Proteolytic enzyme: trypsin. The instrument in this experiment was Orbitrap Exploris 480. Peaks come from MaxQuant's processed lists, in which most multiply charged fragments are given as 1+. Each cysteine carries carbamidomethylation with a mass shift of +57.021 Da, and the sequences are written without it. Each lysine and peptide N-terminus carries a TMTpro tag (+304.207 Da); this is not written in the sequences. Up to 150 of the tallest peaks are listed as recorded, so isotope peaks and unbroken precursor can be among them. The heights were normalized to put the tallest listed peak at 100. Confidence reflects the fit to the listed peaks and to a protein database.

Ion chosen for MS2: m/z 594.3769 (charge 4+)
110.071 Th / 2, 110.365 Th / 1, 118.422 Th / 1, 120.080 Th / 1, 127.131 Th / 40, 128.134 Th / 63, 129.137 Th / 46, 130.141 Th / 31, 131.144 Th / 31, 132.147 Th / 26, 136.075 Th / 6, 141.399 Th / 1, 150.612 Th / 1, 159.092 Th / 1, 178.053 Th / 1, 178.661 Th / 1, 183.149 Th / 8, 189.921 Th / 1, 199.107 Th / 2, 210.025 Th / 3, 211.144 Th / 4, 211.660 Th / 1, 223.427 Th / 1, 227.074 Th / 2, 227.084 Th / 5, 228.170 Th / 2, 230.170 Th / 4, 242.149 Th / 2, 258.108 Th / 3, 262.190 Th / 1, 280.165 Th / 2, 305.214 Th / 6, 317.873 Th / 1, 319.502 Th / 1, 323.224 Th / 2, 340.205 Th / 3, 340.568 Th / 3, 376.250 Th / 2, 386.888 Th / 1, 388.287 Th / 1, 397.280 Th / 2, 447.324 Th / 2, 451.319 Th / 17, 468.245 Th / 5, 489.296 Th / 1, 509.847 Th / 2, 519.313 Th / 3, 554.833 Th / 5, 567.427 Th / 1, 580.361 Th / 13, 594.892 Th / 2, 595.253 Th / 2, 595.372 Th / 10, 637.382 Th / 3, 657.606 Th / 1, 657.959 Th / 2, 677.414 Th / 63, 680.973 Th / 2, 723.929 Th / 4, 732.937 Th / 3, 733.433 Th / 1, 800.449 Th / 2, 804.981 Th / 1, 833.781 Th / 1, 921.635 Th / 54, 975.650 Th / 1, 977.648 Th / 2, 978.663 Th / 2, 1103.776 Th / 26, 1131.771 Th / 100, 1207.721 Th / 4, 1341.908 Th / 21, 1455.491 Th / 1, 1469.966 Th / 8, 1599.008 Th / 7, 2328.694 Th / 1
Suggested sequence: ALKPIPLQEVPEK (very strong)
Precursor mass error: -1.3 ppm
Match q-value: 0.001
Measured neutral mass: 2373.478 Da
Assignments: 1131.771 -> b5+; 128.134 -> reporter; 677.414 -> y3+; 921.635 -> b3+; 129.137 -> reporter; 127.131 -> reporter; 131.144 -> reporter; 130.141 -> reporter; 1103.776 -> a5+; 132.147 -> reporter; 1341.908 -> b7+; 451.319 -> y1+; 580.361 -> y2+; 183.149 -> int(PI-CO); 1469.966 -> b8+; 1599.008 -> b9+; 305.214 -> tag ion; 468.245 -> int(PLQE); 211.144 -> int(PI); 258.108 -> int(QE); 376.250 -> b1+; 242.149 -> int(LQ); 509.847 -> b4++